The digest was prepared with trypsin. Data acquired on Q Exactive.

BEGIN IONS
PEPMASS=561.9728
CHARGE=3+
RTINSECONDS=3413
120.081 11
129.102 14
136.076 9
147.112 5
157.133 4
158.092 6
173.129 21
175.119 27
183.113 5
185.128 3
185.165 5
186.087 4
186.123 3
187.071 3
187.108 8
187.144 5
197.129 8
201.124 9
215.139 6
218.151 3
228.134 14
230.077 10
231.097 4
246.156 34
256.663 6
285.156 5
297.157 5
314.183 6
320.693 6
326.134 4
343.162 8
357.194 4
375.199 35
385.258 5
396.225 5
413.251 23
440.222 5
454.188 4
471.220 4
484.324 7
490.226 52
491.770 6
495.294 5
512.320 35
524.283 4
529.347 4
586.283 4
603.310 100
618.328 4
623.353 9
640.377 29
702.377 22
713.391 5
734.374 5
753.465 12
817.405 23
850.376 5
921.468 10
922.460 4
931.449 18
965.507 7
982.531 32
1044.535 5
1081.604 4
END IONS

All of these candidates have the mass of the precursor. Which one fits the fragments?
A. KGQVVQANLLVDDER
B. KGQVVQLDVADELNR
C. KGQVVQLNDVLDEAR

The peptide is KGQVVQLNDVLDEAR (C).

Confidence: very strong
Peak assignments:
- 158.092: y1-NH3
- 175.119: y1
- 186.087: GQ internal
- 186.123: b2
- 228.134: QV internal
- 230.077: ND internal
- 246.156: y2
- 256.663: b5²⁺
- 285.156: GQV internal
- 297.157: b3-NH3
- 314.183: b3
- 320.693: b6²⁺
- 343.162: LND internal
- 375.199: y3
- 385.258: a4
- 396.225: b4-NH3
- 413.251: b4
- 471.220: QLND internal
- 484.324: a5
- 490.226: y4
- 491.770: b9²⁺
- 495.294: b5-NH3
- 512.320: b5
- 586.283: y5-NH3
- 603.310: y5
- 623.353: b6-NH3
- 640.377: b6
- 702.377: y6
- 753.465: b7
- 817.405: y7
- 931.449: y8
- 965.507: b9-NH3
- 982.531: b9
- 1044.535: y9
- 1081.604: b10